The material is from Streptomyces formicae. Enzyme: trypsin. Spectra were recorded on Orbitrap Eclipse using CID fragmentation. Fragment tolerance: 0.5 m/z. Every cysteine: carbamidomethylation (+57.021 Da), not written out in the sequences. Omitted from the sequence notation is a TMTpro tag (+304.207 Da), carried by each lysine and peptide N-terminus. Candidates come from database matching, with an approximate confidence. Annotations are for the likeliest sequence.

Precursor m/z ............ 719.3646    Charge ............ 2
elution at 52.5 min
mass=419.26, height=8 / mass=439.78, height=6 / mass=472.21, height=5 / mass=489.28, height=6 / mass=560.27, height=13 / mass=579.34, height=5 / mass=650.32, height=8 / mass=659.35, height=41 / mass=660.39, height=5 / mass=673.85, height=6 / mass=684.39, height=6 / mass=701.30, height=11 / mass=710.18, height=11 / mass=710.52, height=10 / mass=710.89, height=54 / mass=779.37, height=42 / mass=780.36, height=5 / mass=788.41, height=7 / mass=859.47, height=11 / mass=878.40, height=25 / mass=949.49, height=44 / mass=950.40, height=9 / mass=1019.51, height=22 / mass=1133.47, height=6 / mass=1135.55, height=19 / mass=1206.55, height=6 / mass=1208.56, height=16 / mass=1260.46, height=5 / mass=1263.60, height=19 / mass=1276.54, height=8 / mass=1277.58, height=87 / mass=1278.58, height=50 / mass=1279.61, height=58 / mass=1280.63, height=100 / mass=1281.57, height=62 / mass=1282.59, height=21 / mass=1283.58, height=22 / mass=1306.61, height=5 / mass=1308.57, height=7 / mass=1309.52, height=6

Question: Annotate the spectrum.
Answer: 419.26 -> b1, 472.21 -> y3-NH3, 489.28 -> y3, 560.27 -> y4, 579.34 -> b2, 650.32 -> b3, 659.35 -> y5, 660.39 -> y5 isotope, 710.18 -> precursor-H2O++, 779.37 -> b4, 780.36 -> b4 isotope, 788.41 -> y6, 859.47 -> y7, 878.40 -> b5, 949.49 -> b6, 950.40 -> b6 isotope, 1019.51 -> y8, 1135.55 -> b7, 1263.60 -> b8

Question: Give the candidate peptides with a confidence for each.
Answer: NCAEVAWQR
Est. probability: 99%
Next best: n/a

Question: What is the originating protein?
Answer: Ricin B lectin domain-containing protein (KY5_6830, A0A291QJV3), residues 141 to 149.

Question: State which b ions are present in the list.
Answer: b1, b2, b3, b4, b5, b6, b7 and b8.

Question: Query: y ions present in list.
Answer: y3, y4, y5, y6, y7 and y8.